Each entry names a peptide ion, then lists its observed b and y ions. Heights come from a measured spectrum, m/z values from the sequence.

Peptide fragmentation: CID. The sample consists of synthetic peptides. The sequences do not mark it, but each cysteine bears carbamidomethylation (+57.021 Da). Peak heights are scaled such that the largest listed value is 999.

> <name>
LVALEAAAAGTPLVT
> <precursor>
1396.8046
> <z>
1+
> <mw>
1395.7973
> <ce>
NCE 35
# Product m/z;RA;label
658.377;20;y7
668.398;40;b7
729.414;30;y8
739.435;160;b8
800.451;10;y9
810.472;380;b9
867.493;130;b10
968.541;999;b11
1065.594;20;b12
1178.678;110;b13
1277.746;889;b14

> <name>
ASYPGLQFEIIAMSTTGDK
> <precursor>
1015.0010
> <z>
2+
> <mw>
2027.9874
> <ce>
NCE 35
# Product m/z;RA;label
521.257;20;y5
589.298;10;b6
608.289;70;y6
717.357;20;b7
739.329;60;y7
810.366;120;y8
854.435;999;y16^2
864.425;10;b8
923.450;80;y9
935.966;230;y17^2
993.468;20;b9
1036.534;40;y10
1106.552;30;b10
1165.577;50;y11
1219.636;20;b11
1290.673;20;b12
1312.645;100;y12
1421.713;20;b13
1440.704;70;y13
1610.809;10;y15
1707.862;30;y16

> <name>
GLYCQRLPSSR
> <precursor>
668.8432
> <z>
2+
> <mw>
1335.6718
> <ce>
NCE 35
# Product m/z;RA;label
262.151;48;y2
334.176;71;b3
349.183;48;y3
358.214;12;y6^2
389.687;24;b6^2
422.243;71;y7^2
446.236;999;y4
494.207;178;b4
494.755;48;b8^2
502.259;71;y8^2
538.271;48;b9^2
559.320;678;y5
581.787;24;b10^2
583.790;178;y9^2
622.265;36;b5
640.332;155;y10^2
715.421;36;y6
778.366;488;b6
843.480;24;y7
891.451;547;b7
988.503;24;b8
1003.510;24;y8
1075.535;95;b9
1162.567;238;b10

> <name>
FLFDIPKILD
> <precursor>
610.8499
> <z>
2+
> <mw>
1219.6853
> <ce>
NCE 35
# Product m/z;RA;label
247.129;110;y2
261.160;390;b2
360.213;30;y3
408.228;120;b3
480.774;150;y8^2
523.255;260;b4
537.316;50;y9^2
585.361;509;y5
636.339;230;b5
698.445;370;y6
733.392;20;b6
813.472;320;y7
861.487;80;b7
960.540;999;y8
974.571;250;b8

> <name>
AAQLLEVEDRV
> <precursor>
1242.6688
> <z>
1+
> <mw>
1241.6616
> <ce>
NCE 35
# Product m/z;RA;label
384.224;50;b4
389.214;230;y3
497.308;80;b5
518.257;180;y4
617.325;480;y5
626.351;160;b6
725.419;160;b7
746.368;70;y6
854.462;70;b8
859.452;140;y7
969.489;40;b9
972.536;170;y8
1100.595;80;y9
1125.590;999;b10
1171.632;40;y10

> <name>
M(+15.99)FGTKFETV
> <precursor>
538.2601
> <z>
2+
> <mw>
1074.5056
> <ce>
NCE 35
# Product m/z;RA;label
219.134;290;y2
295.111;380;b2
312.174;20;y5^2
348.177;20;y3
352.133;90;b3
429.197;70;b7^2
453.180;140;b4
479.721;999;b8^2
495.245;70;y4
581.275;80;b5
623.340;140;y5
724.388;150;y6
728.344;80;b6
781.409;869;y7
857.386;549;b7
928.477;60;y8
958.434;290;b8